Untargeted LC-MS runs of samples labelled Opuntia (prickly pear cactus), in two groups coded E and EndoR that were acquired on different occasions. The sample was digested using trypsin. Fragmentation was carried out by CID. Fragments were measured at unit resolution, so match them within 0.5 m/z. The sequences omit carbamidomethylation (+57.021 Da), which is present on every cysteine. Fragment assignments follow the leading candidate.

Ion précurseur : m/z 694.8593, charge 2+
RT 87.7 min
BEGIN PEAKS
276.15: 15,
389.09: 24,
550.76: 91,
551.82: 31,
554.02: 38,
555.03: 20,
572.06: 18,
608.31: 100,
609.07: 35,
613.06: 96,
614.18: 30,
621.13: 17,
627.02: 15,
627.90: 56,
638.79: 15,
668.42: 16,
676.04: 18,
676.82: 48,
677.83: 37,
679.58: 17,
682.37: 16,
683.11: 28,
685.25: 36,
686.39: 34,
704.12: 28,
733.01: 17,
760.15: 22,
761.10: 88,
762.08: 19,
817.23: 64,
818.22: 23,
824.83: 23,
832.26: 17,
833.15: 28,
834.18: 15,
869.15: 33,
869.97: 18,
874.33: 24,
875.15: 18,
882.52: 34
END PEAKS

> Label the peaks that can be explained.
- 276.15: y2 +TR
- 389.09: y3 +I
- 704.12: y6 +DSI
- 817.23: y7 +L
- 550.76: y10^2 +PSV
- 608.31: y11^2 +D
- 572.06: b5
- 685.25: b6 +L
- 554.02: b5-H2O
- 818.22: y7 isotope

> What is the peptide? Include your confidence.
[Acetyl]-MDPSVLDSIITR
Reliability: 95%
Competing matches: none in contention